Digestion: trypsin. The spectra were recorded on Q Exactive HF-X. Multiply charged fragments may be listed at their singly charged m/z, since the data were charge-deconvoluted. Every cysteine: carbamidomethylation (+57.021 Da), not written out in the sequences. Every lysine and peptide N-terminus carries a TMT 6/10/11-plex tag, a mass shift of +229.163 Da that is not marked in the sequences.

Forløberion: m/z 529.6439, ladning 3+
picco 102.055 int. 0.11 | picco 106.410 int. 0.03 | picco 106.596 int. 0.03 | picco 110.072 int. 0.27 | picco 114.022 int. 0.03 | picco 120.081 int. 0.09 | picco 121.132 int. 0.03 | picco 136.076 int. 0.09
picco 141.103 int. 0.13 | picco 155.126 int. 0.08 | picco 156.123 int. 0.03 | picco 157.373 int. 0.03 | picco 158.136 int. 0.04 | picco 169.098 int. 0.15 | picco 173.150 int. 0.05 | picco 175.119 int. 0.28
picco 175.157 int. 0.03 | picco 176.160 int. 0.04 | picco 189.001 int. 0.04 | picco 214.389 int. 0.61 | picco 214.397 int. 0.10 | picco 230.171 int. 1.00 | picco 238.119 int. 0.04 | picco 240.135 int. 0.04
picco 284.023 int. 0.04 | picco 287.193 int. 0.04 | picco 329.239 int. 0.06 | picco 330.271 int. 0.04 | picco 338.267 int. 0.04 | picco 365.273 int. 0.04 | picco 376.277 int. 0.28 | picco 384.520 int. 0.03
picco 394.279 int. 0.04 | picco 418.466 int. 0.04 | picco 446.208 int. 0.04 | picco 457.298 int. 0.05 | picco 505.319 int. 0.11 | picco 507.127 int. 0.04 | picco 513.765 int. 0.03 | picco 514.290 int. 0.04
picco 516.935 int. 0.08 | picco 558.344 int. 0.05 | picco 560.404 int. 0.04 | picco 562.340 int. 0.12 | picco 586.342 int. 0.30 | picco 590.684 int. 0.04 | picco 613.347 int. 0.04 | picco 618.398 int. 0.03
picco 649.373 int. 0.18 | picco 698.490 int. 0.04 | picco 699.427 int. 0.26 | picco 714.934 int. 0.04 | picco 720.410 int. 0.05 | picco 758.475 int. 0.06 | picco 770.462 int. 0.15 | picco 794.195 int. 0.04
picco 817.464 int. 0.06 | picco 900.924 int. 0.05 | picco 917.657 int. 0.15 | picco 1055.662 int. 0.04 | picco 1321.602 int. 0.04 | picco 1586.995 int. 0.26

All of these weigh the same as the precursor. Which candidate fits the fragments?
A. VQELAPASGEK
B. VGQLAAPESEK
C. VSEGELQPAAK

Pick A, VQELAPASGEK.

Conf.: 0.99
Ions assigned:
* 102.055 = Imm-E
* 230.171 = cleaved tag
* 240.135 = internal APA
* 329.239 = b1
* 376.277 = y1
* 457.298 = b2
* 505.319 = y2
* 558.344 = a3
* 562.340 = y3
* 586.342 = b3
* 649.373 = y4
* 699.427 = b4
* 720.410 = y5
* 770.462 = b5
* 817.464 = y6